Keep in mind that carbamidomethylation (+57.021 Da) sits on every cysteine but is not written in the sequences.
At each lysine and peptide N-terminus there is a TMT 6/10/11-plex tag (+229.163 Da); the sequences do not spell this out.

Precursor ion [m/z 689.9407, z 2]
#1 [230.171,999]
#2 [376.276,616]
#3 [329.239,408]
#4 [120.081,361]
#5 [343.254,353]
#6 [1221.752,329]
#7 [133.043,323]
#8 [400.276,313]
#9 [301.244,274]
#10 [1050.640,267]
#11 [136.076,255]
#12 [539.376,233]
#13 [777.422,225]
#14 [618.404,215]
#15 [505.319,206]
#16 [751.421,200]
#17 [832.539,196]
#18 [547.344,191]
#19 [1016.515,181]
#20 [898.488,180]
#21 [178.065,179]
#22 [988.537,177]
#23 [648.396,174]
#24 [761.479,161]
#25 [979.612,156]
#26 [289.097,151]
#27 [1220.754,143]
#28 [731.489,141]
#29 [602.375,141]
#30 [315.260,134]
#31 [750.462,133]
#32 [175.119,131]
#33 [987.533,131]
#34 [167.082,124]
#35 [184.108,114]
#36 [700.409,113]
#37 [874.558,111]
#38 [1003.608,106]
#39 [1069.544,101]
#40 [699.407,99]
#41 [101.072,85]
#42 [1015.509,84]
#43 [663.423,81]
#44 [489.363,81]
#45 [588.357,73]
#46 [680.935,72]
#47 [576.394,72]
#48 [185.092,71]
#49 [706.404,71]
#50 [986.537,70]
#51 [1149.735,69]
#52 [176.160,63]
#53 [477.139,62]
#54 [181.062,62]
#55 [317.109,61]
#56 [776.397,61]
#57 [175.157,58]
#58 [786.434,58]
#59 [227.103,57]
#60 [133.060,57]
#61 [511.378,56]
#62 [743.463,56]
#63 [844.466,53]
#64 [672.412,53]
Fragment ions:
| m/z | ion |
|---|---|
| 230.171 | intact tag |
| 376.276 | y(1) |
| 329.239 | b(1) |
| 120.081 | immonium F |
| 400.276 | b(2) |
| 301.244 | a(1) |
| 1050.640 | y(7) |
| 618.404 | y(3) |
| 505.319 | y(2) |
| 832.539 | y(5) |
| 547.344 | b(3) |
| 648.396 | b(4) |
| 761.479 | b(5) |
| 979.612 | y(6) |
| 731.489 | y(4) |
| 874.558 | b(6) |
| 1003.608 | b(7) |
| 680.935 | parent-H2O^2+ |
| 743.463 | b(5)-H2O |
What it could be:
1. VAFTLLEK [confident]
Calculated mass: 1377.8637 Da
Precursor error: +2.3 ppm
Intensity explained: 47%
Cleavages seen: 7 of 7
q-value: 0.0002
Observed mass: 1377.867 Da
Another precursor seems to contribute: AISSYFVSTMSSSIK/3 at m/z 689.38, with y(2) 489.363, y(3) 576.394, b(4) 588.357, y(4) 663.423, y(5) 750.462, b(5) 751.421, b(6) 898.488

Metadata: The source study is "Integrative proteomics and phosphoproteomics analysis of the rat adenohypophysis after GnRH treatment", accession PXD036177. Sample from Rattus norvegicus. The proteins underwent trypsin digestion. The measurements used Q Exactive HF as the mass spectrometer and HCD for fragmentation.